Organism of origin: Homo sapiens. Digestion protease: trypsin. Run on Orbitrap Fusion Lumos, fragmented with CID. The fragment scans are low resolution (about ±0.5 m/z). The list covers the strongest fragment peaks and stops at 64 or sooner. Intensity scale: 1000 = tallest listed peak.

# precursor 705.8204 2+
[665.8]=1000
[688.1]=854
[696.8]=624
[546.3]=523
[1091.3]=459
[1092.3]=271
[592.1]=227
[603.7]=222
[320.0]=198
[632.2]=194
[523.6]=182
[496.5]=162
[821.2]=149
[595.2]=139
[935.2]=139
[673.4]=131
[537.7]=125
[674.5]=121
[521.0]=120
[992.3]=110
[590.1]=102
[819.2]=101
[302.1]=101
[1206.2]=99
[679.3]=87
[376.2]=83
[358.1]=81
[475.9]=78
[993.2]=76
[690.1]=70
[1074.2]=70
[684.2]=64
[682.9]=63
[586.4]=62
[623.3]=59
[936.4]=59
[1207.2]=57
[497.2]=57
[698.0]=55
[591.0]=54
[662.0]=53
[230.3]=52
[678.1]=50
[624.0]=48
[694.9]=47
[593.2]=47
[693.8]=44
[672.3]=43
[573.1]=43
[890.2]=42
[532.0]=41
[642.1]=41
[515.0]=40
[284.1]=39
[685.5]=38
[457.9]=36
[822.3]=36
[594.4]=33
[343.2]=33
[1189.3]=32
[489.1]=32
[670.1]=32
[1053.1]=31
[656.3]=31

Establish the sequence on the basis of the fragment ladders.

For the precursor at m/z 705.8204 in charge state 2+, the neutral mass is 1409.626 Da.

Stepping through the y ions from the C-terminus, beginning from water plus a proton (19.018):
y? 320.0: +301.0 = perhaps D + W (order unknown)
y? 475.9: +155.9 = perhaps R, or G + V (order unknown)
y? 590.1: +114.2 = N
y? 819.2: +229.1 = perhaps D + N, or Q + T (order unknown)
y? 890.2: +71.0 = A
y? 1053.1: +162.9 = Y
From the final y ion to the full peptide (MH+): 357.5 = Q with the terminal +229.16

b-ion ladder, read starting at the N-terminus, from a single proton (1.007):
b1 358.1: +357.1 = Q with the terminal +229.16
b2 521.0: +162.9 = Y
b3 592.1: +71.1 = A
b5 821.2: +229.1 = perhaps D + N, or Q + T (order unknown)
b6 935.2: +114.0 = N
b7 992.3: +57.1 = G
b8 1091.3: +99.0 = V
b9 1206.2: +114.9 = D
Interval from the last b ion to the full peptide (MH+ less H2O): 186.4 = perhaps W, or A + D, or E + G, or S + V (order unknown)

Partial sequence: [TMT6plex]-QYA[gap 229.1]NGVD[gap 186.4].

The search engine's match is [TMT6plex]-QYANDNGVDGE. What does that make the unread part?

- ND: calculated 229.070, observed 229.1
- GE: calculated 186.064, observed 186.4
Total: 1409.626 Da calculated, 1409.626 Da from the precursor.

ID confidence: confident, 99%
Labelled peaks: 320.0 [y3] | 358.1 [b1] | 457.9 [y5-H2O] | 475.9 [y5] | 521.0 [b2] | 573.1 [y6-NH3] | 590.1 [y6] | 592.1 [b3] | 593.2 [b3 isotope] | 678.1 [a4] | 688.1 [b4-H2O or y7-NH3] | 696.8 [precursor-H2O 2+] | 819.2 [y8] | 821.2 [b5] | 822.3 [b5 isotope] | 890.2 [y9] | 935.2 [b6] | 936.4 [b6 isotope] | 992.3 [b7] | 993.2 [b7 isotope] | 1053.1 [y10] | 1074.2 [b8-NH3] | 1091.3 [b8] | 1092.3 [b8 isotope] | 1189.3 [b9-NH3] | 1206.2 [b9] | 1207.2 [b9 isotope]